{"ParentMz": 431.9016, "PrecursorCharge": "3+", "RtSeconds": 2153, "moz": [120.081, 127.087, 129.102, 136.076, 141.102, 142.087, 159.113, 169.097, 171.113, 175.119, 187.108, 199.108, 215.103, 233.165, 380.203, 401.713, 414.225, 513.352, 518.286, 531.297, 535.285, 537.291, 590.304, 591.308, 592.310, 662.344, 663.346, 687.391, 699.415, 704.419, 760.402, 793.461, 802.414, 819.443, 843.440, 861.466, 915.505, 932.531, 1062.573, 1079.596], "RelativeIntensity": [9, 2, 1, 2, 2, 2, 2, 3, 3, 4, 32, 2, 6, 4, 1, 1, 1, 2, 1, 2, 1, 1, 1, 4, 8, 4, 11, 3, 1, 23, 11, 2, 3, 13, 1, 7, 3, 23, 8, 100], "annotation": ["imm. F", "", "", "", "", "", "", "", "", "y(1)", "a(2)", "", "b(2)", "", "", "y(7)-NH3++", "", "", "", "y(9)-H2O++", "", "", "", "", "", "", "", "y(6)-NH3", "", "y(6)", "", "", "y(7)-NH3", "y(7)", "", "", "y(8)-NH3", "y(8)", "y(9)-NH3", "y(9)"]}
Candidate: DVFLDSGRKTR - 0.99
Modifications: none; Elemental formula: C55H92N18O18; Calculated mass: 1292.6837 Da; Precursor mass error: -0.6 ppm; Explained intensity: 74%; Bond coverage: 5 of 10; Protein match: Nuclear mitotic apparatus protein 1 (NUMA1, Q14980); Location: 1795-1805; Species: Homo sapiens

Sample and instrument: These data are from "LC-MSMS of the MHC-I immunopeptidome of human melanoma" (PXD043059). Sample organism: Homo sapiens. Sample details: extract: MHC class I immunoprecipitated peptides. No protease was added before measurement. MS instrument: orbitrap.